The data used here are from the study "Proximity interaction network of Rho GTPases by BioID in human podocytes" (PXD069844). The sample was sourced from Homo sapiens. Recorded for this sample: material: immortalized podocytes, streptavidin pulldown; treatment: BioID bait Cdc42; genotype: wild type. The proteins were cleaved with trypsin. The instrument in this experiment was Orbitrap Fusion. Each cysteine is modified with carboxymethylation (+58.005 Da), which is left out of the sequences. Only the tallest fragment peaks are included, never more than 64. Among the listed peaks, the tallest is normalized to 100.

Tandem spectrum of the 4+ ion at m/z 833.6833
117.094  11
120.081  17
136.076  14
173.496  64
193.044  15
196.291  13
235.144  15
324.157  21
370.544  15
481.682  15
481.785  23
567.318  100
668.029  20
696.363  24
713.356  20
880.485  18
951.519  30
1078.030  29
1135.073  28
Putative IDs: {"YVECSALTQKGLKNVFDEAILAALEPPEPK": 0.60}
Observed mass: 3330.704 Da
Ions assigned: [(567.318, "y5"), (696.363, "y6"), (880.485, "y8"), (951.519, "y9"), (1078.030, "b19^2"), (235.144, "a2"), (324.157, "int. EPP"), (120.081, "imm(F)"), (136.076, "imm(Y)")]